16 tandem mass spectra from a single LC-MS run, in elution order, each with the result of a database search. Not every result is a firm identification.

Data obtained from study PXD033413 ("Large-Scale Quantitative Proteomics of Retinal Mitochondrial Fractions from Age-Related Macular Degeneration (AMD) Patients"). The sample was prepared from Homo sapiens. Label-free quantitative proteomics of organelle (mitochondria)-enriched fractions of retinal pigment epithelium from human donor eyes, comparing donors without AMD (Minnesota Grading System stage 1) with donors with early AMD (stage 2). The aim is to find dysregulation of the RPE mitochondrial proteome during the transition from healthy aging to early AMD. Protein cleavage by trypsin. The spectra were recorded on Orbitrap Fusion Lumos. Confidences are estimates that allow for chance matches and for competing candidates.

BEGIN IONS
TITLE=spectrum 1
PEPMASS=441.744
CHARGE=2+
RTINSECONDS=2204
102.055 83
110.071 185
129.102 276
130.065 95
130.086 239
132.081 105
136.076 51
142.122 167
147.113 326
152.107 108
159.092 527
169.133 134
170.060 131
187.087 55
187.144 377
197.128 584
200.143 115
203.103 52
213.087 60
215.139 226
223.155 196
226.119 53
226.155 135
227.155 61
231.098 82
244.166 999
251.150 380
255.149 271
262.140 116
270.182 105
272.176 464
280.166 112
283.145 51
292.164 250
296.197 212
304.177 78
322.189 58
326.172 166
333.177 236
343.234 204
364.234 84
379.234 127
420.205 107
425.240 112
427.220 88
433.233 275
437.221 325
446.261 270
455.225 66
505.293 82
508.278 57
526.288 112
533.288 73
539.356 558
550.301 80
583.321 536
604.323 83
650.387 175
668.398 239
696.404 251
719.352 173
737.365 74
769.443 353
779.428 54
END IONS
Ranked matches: {"WLHIADK": "99%"}
Intensity explained: 33%
Order not fixed by the main ion series: none
Matched peaks: [(147.113, "y1 +K"), (262.140, "y2 +D"), (333.177, "y3 +A"), (446.261, "y4 +I"), (583.321, "y5 +H"), (292.164, "y5 2+"), (696.404, "y6 +L"), (129.102, "y1-H2O"), (130.086, "y1-NH3"), (272.176, "a2"), (433.233, "parent-NH3 2+"), (322.189, "internal HIA"), (364.234, "internal LHI"), (110.071, "Imm-H"), (159.092, "Imm-W")]

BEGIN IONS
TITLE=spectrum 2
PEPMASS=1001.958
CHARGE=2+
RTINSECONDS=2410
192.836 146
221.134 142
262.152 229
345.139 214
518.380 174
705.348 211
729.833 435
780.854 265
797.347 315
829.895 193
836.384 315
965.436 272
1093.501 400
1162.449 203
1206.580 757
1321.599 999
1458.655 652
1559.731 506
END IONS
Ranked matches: {"GTADVTHDLQEMK[Carbamidomethyl]EESR": "50%", "GTADVTHDLQEMKEE[Carbamidomethyl]SR": "10%", "GTADVTHDLQEMKE[Carbamidomethyl]ESR": "10%"}
These differ only in where the modification sits.
Matched peaks under the best match: [(262.152, "y2 +SR"), (705.348, "y5 +K[Carbamidomethyl]EE"), (836.384, "y6 +M"), (965.436, "y7 +E"), (1093.501, "y8 +Q"), (1206.580, "y9 +L"), (1321.599, "y10 +D"), (1458.655, "y11 +H"), (729.833, "y11 2+"), (1559.731, "y12 +T"), (829.895, "y13 2+ +V"), (345.139, "b4"), (797.347, "b8")]

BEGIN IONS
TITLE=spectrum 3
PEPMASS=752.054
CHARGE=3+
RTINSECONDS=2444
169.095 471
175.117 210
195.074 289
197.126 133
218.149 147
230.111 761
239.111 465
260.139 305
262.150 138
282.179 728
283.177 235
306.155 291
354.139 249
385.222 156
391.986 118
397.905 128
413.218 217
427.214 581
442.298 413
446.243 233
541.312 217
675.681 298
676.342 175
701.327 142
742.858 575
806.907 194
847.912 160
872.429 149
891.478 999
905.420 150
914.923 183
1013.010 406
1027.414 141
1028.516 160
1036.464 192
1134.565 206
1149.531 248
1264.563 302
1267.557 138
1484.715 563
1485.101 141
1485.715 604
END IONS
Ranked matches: {"TQPAIMKPTEEHPAYTQIAK": "90%"}
Intensity explained: 50%
Order not fixed by the main ion series: T1-Q2, P3-I5, P8-H12, P13-Y15, T16-I18, A19-K20
Matched peaks: [(218.149, "y2 +AK"), (891.478, "y8"), (446.243, "y8 2+"), (1484.715, "y13"), (742.858, "y13 2+"), (806.907, "y14 2+ +K"), (872.429, "y15 2+ +M"), (1013.010, "y18 2+ +PAI"), (675.681, "y18 3+"), (230.111, "b2 +TQ"), (847.912, "b15 2+"), (282.179, "internal PAI"), (413.218, "internal PAIM"), (541.312, "internal PAIMK"), (1485.715, "y13 isotope")]

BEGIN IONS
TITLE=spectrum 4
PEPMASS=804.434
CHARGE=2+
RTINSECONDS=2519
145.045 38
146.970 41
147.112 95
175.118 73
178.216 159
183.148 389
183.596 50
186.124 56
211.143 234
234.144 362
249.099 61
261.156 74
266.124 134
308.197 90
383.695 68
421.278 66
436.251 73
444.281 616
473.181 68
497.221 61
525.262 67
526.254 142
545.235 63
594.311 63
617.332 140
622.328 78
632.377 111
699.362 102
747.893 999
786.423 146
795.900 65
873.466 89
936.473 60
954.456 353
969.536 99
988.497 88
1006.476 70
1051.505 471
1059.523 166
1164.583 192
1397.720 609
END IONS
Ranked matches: {"IPPLQADK[Carbamidomethyl]EDPISK": "55%", "IPPLQADKE[Carbamidomethyl]DPISK": "15%"}
These differ only in where the modification sits.
Matched peaks under the best match: [(147.112, "y1 +K"), (234.144, "y2 +S"), (444.281, "y4 +PI"), (873.466, "y7 +K[Carbamidomethyl]ED"), (988.497, "y8 +D"), (1059.523, "y9 +A"), (1397.720, "y12 +PLQ"), (699.362, "y12 2+"), (747.893, "y13 2+ +P"), (211.143, "b2 +IP"), (308.197, "b3 +P"), (421.278, "b4 +L"), (1164.583, "b10"), (183.148, "a2"), (436.251, "internal PPLQ"), (525.262, "internal PLQAD")]

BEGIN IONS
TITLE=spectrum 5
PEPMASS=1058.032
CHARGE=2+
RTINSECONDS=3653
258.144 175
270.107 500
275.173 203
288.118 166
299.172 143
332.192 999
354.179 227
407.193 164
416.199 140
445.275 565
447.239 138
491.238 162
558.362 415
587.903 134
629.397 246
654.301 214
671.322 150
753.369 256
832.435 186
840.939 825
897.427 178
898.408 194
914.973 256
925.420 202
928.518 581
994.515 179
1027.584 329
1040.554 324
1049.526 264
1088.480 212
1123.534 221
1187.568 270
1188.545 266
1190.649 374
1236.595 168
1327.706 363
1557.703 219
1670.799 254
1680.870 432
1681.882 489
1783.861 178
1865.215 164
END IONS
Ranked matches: {"ASEFPGAQHYVGGNAALIGQK": "99%"}
Intensity explained: 74%
Order not fixed by the main ion series: A1-E3, P5-Q8, G12-A15, Q20-K21
Matched peaks: [(275.173, "y2 +QK"), (332.192, "y3 +G"), (445.275, "y4 +I"), (558.362, "y5 +L"), (629.397, "y6 +A"), (928.518, "y10"), (1027.584, "y11 +V"), (1190.649, "y12 +Y"), (1327.706, "y13 +H"), (1680.870, "y17"), (840.939, "y17 2+"), (288.118, "b3 +ASE"), (925.420, "b9"), (1088.480, "b10 +Y"), (1557.703, "b16"), (1670.799, "b17 +L"), (1783.861, "b18 +I"), (258.144, "y2-NH3"), (832.435, "y17-NH3 2+"), (270.107, "b3-H2O"), (1049.526, "parent-NH3 2+"), (299.172, "internal IGQ"), (354.179, "internal PGAQ"), (491.238, "internal PGAQH"), (654.301, "internal PGAQHY"), (1681.882, "y17 isotope")]

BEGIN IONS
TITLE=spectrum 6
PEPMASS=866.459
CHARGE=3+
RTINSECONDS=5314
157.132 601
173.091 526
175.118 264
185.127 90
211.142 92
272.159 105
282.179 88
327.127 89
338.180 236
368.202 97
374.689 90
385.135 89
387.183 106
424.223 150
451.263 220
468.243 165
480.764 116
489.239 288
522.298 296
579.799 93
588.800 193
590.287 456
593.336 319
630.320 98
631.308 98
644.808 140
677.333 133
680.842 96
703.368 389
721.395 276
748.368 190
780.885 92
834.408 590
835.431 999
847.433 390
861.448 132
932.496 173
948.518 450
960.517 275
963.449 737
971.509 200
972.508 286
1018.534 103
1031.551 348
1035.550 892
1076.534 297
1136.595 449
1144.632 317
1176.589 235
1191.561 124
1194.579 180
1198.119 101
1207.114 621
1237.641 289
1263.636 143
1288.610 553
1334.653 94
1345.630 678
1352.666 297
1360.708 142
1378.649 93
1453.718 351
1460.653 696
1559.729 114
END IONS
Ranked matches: {"AIPNRPPDAVLTDTTSLNQAALYR": "99%"}
Intensity explained: 48%
Order not fixed by the main ion series: A1-I2, N4-D8
Matched peaks: [(175.118, "y1 +R"), (338.180, "y2 +Y"), (451.263, "y3 +L"), (522.298, "y4 +A"), (593.336, "y5 +A"), (721.395, "y6 +Q"), (835.431, "y7 +N"), (948.518, "y8 +L"), (1035.550, "y9 +S"), (1136.595, "y10 +T"), (1237.641, "y11 +T"), (1352.666, "y12 +D"), (1453.718, "y13 +T"), (1207.114, "y22 2+"), (185.127, "b2 +AI"), (282.179, "b3 +P"), (861.448, "b8"), (932.496, "b9 +A"), (1031.551, "b10 +V"), (1144.632, "b11 +L"), (1360.708, "b13 +TD"), (1018.534, "y9-NH3"), (1334.653, "y12-H2O"), (1198.119, "y22-H2O 2+"), (157.132, "a2"), (211.142, "internal IP"), (368.202, "internal PNR"), (677.333, "internal PNRPPD")]

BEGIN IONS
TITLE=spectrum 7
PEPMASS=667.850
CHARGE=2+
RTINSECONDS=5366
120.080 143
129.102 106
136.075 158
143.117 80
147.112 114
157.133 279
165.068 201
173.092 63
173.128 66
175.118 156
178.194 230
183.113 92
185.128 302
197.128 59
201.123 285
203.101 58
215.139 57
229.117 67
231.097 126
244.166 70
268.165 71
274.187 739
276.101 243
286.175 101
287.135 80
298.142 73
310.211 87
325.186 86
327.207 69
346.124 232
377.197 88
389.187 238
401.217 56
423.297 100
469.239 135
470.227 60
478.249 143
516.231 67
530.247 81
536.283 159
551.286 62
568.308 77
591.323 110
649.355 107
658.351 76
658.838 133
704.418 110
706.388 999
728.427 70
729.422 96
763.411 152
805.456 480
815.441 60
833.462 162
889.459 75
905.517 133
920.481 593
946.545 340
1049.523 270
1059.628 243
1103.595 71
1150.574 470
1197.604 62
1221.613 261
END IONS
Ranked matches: {"IATEDVGIFDVR": "99%"}
Intensity explained: 53%
Order not fixed by the main ion series: G7-I8, F9-D10
Matched peaks: [(175.118, "y1 +R"), (274.187, "y2 +V"), (536.283, "y4 +FD"), (706.388, "y6 +GI"), (805.456, "y7 +V"), (920.481, "y8 +D"), (1049.523, "y9 +E"), (1150.574, "y10 +T"), (1221.613, "y11 +A"), (185.128, "b2 +IA"), (286.175, "b3 +T"), (530.247, "b5 +ED"), (268.165, "b3-H2O"), (157.133, "a2"), (658.838, "parent-H2O 2+"), (173.092, "internal AT"), (203.101, "internal TE-CO"), (231.097, "internal TE"), (346.124, "internal TED"), (120.080, "Imm-F")]

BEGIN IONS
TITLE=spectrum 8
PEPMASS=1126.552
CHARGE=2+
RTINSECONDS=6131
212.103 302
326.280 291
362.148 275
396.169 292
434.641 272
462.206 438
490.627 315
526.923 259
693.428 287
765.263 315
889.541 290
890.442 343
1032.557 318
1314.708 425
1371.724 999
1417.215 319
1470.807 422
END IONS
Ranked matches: {"GYENGNFVGPTIISNVKPNMT": "90%"}
Intensity explained: 48%
Order not fixed by the main ion series: G1-F7, P10-I13, S14-K17, P18-T21
Matched peaks: [(462.206, "y4"), (890.442, "y8"), (1314.708, "y12"), (1371.724, "y13 +G"), (1470.807, "y14 +V"), (212.103, "internal PN")]

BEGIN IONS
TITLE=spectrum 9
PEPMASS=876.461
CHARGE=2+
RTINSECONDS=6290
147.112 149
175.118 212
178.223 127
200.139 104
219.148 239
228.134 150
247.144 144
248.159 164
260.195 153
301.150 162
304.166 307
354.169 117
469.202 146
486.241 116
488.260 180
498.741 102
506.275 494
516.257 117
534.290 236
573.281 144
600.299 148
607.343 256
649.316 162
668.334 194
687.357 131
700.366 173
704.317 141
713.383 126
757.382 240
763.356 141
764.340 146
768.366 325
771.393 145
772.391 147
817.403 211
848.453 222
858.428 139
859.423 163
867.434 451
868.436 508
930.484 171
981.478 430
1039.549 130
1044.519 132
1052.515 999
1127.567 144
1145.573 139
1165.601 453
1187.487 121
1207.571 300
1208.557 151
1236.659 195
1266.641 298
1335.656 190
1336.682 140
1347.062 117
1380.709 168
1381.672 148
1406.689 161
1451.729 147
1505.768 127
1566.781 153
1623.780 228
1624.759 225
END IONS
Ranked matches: {"Q[Ammonia-loss]GPLHGMLINTPYVTK": "70%"}
Matched peaks: [(147.112, "y1 +K"), (248.159, "y2 +T"), (607.343, "y5 +PYV"), (1236.659, "y11"), (687.357, "y12 2+ +H"), (516.257, "b5"), (573.281, "b6 +G"), (704.317, "b7 +M"), (817.403, "b8 +L"), (930.484, "b9 +I"), (1044.519, "b10 +N"), (1145.573, "b11 +T"), (1127.567, "b11-H2O"), (488.260, "a5")]

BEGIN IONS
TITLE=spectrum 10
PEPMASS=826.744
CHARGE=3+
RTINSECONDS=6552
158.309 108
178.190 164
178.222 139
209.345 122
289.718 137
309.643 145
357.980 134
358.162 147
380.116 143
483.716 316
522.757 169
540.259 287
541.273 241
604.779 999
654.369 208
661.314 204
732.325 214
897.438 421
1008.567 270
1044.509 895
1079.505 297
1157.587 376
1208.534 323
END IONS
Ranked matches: {"SAPHMHAYALELLFDQLHEGAK": "90%"}
Intensity explained: 73%
Order not fixed by the main ion series: S1-A7, Y8-A9, D15-L17, H18-K22
Matched peaks: [(541.273, "y5"), (897.438, "y8 +DQL"), (1044.509, "y9 +F"), (522.757, "y9 2+"), (1157.587, "y10 +L"), (732.325, "b7"), (483.716, "b9 2+ +YA"), (1079.505, "b10 +L"), (540.259, "b10 2+"), (1208.534, "b11 +E"), (604.779, "b11 2+"), (661.314, "b12 2+ +L")]

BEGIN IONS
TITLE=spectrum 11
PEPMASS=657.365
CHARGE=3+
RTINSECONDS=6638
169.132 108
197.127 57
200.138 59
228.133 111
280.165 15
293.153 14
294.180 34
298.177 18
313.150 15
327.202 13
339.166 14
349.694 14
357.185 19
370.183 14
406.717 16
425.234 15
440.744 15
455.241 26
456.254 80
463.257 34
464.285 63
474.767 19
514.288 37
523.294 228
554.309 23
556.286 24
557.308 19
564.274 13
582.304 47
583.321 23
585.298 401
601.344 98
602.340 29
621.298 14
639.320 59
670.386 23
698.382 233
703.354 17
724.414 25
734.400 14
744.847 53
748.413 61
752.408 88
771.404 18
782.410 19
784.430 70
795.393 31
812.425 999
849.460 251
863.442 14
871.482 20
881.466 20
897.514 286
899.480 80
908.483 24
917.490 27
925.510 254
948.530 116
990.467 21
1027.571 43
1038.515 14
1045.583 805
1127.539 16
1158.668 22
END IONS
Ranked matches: {"RAEVEINIPVTFHGLFK": "99%"}
Intensity explained: 88%
Order not fixed by the main ion series: R1-E3, F16-K17
Matched peaks: [(294.180, "y2 +FK"), (464.285, "y4 +GL"), (601.344, "y5 +H"), (748.413, "y6 +F"), (849.460, "y7 +T"), (425.234, "y7 2+"), (948.530, "y8 +V"), (474.767, "y8 2+"), (1045.583, "y9 +P"), (523.294, "y9 2+"), (1158.668, "y10 +I"), (357.185, "b3 +RAE"), (456.254, "b4 +V"), (585.298, "b5 +E"), (293.153, "b5 2+"), (698.382, "b6 +I"), (349.694, "b6 2+"), (812.425, "b7 +N"), (406.717, "b7 2+"), (925.510, "b8 +I"), (463.257, "b8 2+"), (782.410, "b14 2+"), (1027.571, "y9-H2O"), (514.288, "y9-H2O 2+"), (795.393, "b7-NH3"), (908.483, "b8-NH3"), (670.386, "a6"), (784.430, "a7"), (897.514, "a8"), (169.132, "internal PV-CO"), (197.127, "internal PV"), (200.138, "internal IN-CO"), (228.133, "internal IN"), (280.165, "internal PVT-H2O"), (298.177, "internal PVT"), (455.241, "internal FHGL"), (582.304, "internal PVTFH"), (639.320, "internal PVTFHG")]

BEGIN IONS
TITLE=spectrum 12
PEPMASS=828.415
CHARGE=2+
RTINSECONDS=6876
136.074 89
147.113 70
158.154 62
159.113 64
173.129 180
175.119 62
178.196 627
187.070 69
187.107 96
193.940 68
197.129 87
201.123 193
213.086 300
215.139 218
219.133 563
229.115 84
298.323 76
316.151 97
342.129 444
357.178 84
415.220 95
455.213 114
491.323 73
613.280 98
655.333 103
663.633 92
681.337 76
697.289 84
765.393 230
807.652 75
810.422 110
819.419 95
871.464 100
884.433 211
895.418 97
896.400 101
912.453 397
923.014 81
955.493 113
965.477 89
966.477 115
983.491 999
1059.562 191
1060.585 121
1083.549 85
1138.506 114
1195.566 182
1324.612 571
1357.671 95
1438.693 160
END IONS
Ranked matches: {"VSLDVNHFAPDELTV": "99%"}
Intensity explained: 59%
Order not fixed by the main ion series: V1-S2, L3-D4, V5-H7, P10-D11, T14-V15
Matched peaks: [(219.133, "y2 +TV"), (187.107, "b2 +VS"), (415.220, "b4 +LD"), (765.393, "b7 +VNH"), (912.453, "b8 +F"), (983.491, "b9 +A"), (1195.566, "b11 +PD"), (1324.612, "b12 +E"), (201.123, "y2-H2O"), (655.333, "y6-H2O"), (965.477, "b9-H2O"), (159.113, "a2"), (955.493, "a9"), (197.129, "internal LT-H2O"), (213.086, "internal PD"), (215.139, "internal LT"), (229.115, "internal LD"), (316.151, "internal SLD"), (342.129, "internal PDE"), (455.213, "internal PDEL")]

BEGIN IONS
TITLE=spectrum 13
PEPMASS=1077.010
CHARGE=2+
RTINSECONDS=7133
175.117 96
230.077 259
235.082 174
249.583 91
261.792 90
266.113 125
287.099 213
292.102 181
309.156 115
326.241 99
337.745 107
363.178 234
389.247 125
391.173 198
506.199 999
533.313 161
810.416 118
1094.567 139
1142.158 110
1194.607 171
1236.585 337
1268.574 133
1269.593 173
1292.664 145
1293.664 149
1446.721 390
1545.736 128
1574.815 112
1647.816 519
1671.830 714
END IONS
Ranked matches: {"HN[Ammonia-loss]GVDPEEVVEQYGIDTIR": "40%"}
Matched peaks: [(175.117, "y1 +R"), (389.247, "y3 +TI"), (1094.567, "y9"), (1292.664, "y11 +VV"), (1647.816, "y14 +PEE"), (235.082, "b2 +HN[Ammonia-loss]"), (292.102, "b3 +G"), (391.173, "b4 +V"), (506.199, "b5 +D"), (363.178, "a4"), (1293.664, "y11 isotope")]

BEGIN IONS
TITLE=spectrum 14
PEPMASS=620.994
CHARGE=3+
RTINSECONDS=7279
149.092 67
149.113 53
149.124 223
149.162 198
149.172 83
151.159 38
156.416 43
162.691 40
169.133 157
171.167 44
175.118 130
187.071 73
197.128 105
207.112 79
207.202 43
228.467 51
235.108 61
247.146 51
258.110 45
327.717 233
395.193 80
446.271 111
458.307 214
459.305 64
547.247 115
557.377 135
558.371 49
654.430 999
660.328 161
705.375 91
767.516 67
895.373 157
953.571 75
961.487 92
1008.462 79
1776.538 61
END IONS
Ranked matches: {"SDFGLESTAGEIPVVAIR": "90%"}
Intensity explained: 50%
Order not fixed by the main ion series: S1-A9, G10-E11, V15-I17
Matched peaks: [(175.118, "y1 +R"), (458.307, "y4 +VAI"), (557.377, "y5 +V"), (654.430, "y6 +P"), (327.717, "y6 2+"), (767.516, "y7 +I"), (953.571, "y9 +GE"), (169.133, "internal PV-CO"), (187.071, "internal GE"), (197.128, "internal PV")]

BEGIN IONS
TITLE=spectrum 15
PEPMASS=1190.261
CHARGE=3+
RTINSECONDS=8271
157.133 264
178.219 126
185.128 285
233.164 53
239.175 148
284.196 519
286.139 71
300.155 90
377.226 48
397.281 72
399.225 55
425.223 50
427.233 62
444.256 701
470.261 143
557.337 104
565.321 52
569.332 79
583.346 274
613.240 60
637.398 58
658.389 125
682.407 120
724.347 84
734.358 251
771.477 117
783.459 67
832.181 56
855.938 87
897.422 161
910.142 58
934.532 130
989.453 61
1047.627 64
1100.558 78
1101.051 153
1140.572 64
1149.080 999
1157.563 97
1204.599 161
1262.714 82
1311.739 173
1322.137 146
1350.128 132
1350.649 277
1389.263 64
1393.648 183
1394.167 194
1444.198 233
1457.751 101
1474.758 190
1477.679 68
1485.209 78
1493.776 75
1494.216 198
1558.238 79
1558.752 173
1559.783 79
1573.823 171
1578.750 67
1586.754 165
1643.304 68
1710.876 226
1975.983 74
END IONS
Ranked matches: {"ALVIGEVTSGGC[Carbamidomethyl]QPPQTYHVD[Dehydrated]DTNLYLTIPTAR": "50%", "ALVIGEVTSGGC[Carbamidomethyl]QPPQTYHVDD[Dehydrated]TNLYLTIPTAR": "40%"}
These differ only in where the modification sits.
Matched peaks under the best match: [(444.256, "y4"), (557.337, "y5 +I"), (658.389, "y6 +T"), (771.477, "y7 +L"), (934.532, "y8 +Y"), (1047.627, "y9 +L"), (1262.714, "y11 +TN"), (1474.758, "y13 +D[Dehydrated]D"), (1573.823, "y14 +V"), (1710.876, "y15 +H"), (855.938, "y15 2+"), (1100.558, "y19 2+"), (1149.080, "y20 2+ +P"), (1350.128, "y24 2+"), (1393.648, "y25 2+ +S"), (1444.198, "y26 2+ +T"), (1558.238, "y28 2+ +EV"), (1586.754, "y29 2+ +G"), (1643.304, "y30 2+ +I"), (185.128, "b2 +AL"), (284.196, "b3 +V"), (397.281, "b4 +I"), (583.346, "b6 +GE"), (682.407, "b7 +V"), (783.459, "b8 +T"), (427.233, "y4-NH3"), (1457.751, "y13-NH3"), (1140.572, "y20-NH3 2+"), (1204.599, "y21-NH3 2+"), (1485.209, "y27-NH3 2+"), (157.133, "a2"), (286.139, "internal GEV"), (300.155, "internal IGE"), (399.225, "internal VIGE"), (1101.051, "y19 2+ isotope"), (1558.752, "y28 2+ isotope")]

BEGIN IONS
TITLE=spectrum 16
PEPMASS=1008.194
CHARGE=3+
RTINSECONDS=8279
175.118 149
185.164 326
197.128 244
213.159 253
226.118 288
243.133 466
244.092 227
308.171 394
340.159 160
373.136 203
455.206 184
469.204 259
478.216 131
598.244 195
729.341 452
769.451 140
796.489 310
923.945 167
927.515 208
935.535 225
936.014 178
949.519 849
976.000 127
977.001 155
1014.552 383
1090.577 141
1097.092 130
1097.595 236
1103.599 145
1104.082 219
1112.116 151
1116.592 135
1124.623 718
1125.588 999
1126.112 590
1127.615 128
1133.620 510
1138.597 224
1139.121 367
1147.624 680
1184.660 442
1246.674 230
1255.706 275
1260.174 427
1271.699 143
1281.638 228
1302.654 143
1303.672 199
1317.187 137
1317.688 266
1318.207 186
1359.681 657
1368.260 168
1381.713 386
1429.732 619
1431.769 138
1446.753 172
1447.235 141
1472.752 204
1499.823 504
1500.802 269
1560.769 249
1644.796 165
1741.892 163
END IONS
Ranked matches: {"VLTLSERPLDFLDLERPPTTPQNEEI": "90%"}
Intensity explained: 41%
Order not fixed by the main ion series: V1-L2, T3-D10, L12-D13, L14-E15, P17-T19, P21-Q22, E25-I26
Matched peaks: [(729.341, "y6"), (1281.638, "y11"), (213.159, "b2 +VL"), (1124.623, "b10"), (1271.699, "b11 +F"), (1499.823, "b13 +LD"), (949.519, "b16 2+ +LER"), (1097.092, "b19 2+ +PPT"), (1147.624, "b20 2+ +T"), (1260.174, "b22 2+ +PQ"), (1317.187, "b23 2+ +N"), (1381.713, "b24 2+ +E"), (243.133, "y2-H2O"), (1138.597, "b20-H2O 2+"), (1139.121, "b20-NH3 2+"), (185.164, "a2"), (340.159, "internal PQN"), (373.136, "internal NEE"), (469.204, "internal PQNE"), (598.244, "internal PQNEE"), (1097.595, "b19 2+ isotope"), (1317.688, "b23 2+ isotope")]